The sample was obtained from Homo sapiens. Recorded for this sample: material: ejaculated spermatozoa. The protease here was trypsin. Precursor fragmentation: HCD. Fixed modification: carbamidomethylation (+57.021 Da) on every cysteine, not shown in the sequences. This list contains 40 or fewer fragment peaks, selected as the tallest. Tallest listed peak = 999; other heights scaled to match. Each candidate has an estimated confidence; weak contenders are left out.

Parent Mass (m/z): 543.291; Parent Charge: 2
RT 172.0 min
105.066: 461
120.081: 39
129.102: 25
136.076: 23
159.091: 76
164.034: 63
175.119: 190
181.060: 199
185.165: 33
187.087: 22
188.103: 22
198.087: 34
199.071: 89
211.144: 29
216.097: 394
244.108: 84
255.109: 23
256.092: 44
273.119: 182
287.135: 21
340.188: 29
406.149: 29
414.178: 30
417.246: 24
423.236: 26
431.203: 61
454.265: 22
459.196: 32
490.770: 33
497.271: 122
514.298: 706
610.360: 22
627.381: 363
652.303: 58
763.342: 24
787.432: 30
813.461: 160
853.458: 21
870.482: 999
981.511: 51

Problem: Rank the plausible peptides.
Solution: {"SQGWLPLER": "99%"}

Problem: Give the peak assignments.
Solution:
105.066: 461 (unknown)
120.081: 39 (unknown)
129.102: 25 (unknown)
136.076: 23 (unknown)
159.091: 76 (immonium W)
164.034: 63 (unknown)
175.119: 190 (y(1))
181.060: 199 (unknown)
185.165: 33 (unknown)
187.087: 22 (unknown)
188.103: 22 (a(2))
198.087: 34 (b(2)-H2O)
199.071: 89 (b(2)-NH3)
211.144: 29 (internal-LP)
216.097: 394 (b(2))
244.108: 84 (internal-GW)
255.109: 23 (b(3)-H2O)
256.092: 44 (b(3)-NH3)
273.119: 182 (b(3))
287.135: 21 (y(2)-NH3)
340.188: 29 (internal-PLE)
406.149: 29 (unknown)
414.178: 30 (unknown)
417.246: 24 (y(3))
423.236: 26 (unknown)
431.203: 61 (a(4))
454.265: 22 (unknown)
459.196: 32 (b(4))
490.770: 33 (y(8)-H2O 2+)
497.271: 122 (y(4)-NH3)
514.298: 706 (y(4))
610.360: 22 (y(5)-NH3)
627.381: 363 (y(5))
652.303: 58 (b(6)-NH3)
763.342: 24 (unknown)
787.432: 30 (unknown)
813.461: 160 (y(6))
853.458: 21 (y(7)-NH3)
870.482: 999 (y(7))
981.511: 51 (y(8)-NH3)